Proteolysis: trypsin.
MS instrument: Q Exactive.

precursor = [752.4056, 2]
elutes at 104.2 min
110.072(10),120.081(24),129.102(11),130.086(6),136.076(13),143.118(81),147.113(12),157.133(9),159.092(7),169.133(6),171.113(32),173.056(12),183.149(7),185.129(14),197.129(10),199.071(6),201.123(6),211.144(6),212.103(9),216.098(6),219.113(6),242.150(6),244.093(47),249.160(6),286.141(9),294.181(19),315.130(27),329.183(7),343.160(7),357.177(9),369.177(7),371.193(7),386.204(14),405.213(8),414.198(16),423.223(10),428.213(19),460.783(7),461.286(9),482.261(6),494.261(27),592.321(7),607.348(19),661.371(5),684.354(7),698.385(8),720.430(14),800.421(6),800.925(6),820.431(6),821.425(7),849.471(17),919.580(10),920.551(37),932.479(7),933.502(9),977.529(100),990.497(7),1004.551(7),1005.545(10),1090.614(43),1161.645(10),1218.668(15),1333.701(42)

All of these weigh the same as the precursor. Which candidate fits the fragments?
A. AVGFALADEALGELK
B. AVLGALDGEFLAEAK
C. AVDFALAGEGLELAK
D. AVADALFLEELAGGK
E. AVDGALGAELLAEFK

AVDGALGAELLAEFK, listed as E.

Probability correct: 99%
Explained peaks: y1 = 147.113 | y2 = 294.181 | y3 = 423.223 | y4 = 494.261 | y5 = 607.348 | y6 = 720.430 | y7 = 849.471 | y9 = 977.529 | y10 = 1090.614 | y11 = 1161.645 | y12 = 1218.668 | y13 = 1333.701 | b2 = 171.113 | b3 = 286.141 | b4 = 343.160 | b5 = 414.198 | y1-H2O = 129.102 | y1-NH3 = 130.086 | y3-H2O = 405.213 | a2 = 143.118 | a5 = 386.204 | internal-AL-CO = 157.133 | internal-DG = 173.056 | internal-AL = 185.129 | internal-GAL = 242.150 | internal-DGA = 244.093 | internal-DGAL = 357.177 | internal-LGAE = 371.193 | Imm-F = 120.081